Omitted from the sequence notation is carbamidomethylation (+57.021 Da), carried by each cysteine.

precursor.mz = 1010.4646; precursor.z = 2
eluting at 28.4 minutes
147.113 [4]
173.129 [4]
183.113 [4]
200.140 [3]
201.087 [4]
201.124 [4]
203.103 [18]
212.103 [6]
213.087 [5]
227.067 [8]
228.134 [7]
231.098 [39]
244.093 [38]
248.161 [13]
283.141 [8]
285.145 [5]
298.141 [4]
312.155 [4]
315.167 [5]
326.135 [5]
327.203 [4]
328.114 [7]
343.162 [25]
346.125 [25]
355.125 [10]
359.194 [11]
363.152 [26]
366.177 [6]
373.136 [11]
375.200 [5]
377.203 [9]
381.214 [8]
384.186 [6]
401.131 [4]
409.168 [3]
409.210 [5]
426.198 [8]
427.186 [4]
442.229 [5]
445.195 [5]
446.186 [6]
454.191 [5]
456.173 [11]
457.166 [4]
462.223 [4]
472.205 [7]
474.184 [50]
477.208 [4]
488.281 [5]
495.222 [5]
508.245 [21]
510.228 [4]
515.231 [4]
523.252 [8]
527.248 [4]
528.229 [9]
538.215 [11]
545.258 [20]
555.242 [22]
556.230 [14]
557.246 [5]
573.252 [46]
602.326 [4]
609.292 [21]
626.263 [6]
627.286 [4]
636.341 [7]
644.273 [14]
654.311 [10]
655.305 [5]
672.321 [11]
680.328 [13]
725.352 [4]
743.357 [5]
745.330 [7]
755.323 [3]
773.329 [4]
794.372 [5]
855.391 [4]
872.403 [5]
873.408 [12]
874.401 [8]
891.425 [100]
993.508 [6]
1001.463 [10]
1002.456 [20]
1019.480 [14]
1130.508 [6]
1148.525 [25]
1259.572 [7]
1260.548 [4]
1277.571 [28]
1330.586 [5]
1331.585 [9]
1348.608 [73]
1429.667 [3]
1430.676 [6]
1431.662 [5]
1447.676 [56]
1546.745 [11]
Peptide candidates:
  TEDQVVAEEQPNATMETK (high, 99%)
Formula: C82H134N22O35S
Error: +2.2 ppm
Backbone bonds with an ion: 16 of 17
Termini: one end was not made by the enzyme
Stretches of unproven order: T1-E2
Interpreted peaks:
  147.113 y1
  200.140 internal-QV-28
  201.087 internal-AE
  203.103 a2
  212.103 internal-PN
  213.087 b2-18
  228.134 internal-QV
  231.098 b2
  244.093 internal-DQ
  248.161 y2
  283.141 internal-PNA
  327.203 internal-QVV
  328.114 b3-18
  343.162 internal-DQV
  346.125 b3
  355.125 internal-EDQ-18
  359.194 y3-18
  373.136 internal-EDQ
  377.203 y3
  384.186 internal-PNAT
  442.229 internal-DQVV
  446.186 a4
  456.173 b4-18
  472.205 internal-EDQV
  474.184 b4
  508.245 y4
  515.231 internal-PNATM
  545.258 a5
  555.242 b5-18
  556.230 b5-17
  573.252 b5
  609.292 y5
  644.273 internal-PNATME
  654.311 b6-18
  672.321 b6
  680.328 y6
  725.352 b7-18
  743.357 b7
  794.372 y7
  872.403 b8
  873.408 y8-18
  874.401 y8-17
  891.425 y8
  1001.463 prec-18^2
  1002.456 y9-17
  1019.480 y9
  1130.508 y10-18
  1148.525 y10
  1260.548 y11-17
  1277.571 y11
  1330.586 y12-18
  1331.585 y12-17
  1348.608 y12
  1429.667 y13-18
  1447.676 y13
  1546.745 y14

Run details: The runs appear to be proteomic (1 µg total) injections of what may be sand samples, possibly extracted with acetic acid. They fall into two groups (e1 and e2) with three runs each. Apparently 1 µg total protein injected on a Q Exactive with a 12 cm column at room temperature; acetic acid may have been used in extraction. Protein cleavage by trypsin. The peptide ions were fragmented by HCD.